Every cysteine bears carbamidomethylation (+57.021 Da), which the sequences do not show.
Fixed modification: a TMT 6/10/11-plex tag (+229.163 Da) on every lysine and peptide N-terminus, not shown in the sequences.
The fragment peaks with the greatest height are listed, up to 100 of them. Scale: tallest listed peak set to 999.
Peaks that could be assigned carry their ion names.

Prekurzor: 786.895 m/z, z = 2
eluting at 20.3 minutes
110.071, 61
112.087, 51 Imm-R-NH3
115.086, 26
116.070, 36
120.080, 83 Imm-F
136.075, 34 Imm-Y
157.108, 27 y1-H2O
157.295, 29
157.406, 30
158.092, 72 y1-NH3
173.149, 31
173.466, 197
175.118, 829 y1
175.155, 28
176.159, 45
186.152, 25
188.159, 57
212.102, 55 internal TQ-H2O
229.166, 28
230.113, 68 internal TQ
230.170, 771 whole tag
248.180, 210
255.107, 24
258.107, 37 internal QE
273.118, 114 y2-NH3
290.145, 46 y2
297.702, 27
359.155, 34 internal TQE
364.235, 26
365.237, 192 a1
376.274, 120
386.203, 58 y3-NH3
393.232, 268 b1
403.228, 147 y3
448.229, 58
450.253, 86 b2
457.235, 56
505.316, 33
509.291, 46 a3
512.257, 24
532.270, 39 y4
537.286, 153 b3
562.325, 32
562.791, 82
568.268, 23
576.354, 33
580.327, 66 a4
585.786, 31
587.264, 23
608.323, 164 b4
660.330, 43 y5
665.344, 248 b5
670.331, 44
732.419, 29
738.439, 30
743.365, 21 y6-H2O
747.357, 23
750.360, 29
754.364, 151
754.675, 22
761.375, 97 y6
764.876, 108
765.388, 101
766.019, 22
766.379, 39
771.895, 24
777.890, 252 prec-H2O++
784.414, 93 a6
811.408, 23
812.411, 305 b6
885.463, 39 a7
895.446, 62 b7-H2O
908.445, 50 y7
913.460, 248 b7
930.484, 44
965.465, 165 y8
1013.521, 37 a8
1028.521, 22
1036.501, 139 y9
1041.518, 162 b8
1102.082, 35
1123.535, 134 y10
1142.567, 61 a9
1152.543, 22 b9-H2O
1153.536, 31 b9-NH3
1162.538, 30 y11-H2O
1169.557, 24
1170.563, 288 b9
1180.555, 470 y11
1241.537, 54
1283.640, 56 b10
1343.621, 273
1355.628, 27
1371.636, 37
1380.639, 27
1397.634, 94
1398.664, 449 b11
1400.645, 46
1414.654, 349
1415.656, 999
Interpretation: YGSAGFTQELDR (confidence 0.99)
PTMs: only the fixed ones | Elemental formula: C66[13C]4H106N17[15N]O23 | Calculated mass: 1571.7783 Da | Explained intensity: 63% | Species: Chaetomium thermophilum | Measured neutral mass: 1571.775 Da | Residues whose order the peaks leave open: none

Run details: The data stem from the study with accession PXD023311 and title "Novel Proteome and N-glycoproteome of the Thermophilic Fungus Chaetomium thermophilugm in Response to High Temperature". This one is from Thermochaetoides thermophila. The sample: strain: CGMCC 3.17990; material: mycelium; medium: CCM medium; time: 3 days growth; temperature: 30, 50 and 55 °C mixed in one TMT set; fraction: 12. The enzyme used for digestion was trypsin. Measured on Q Exactive Plus (HCD).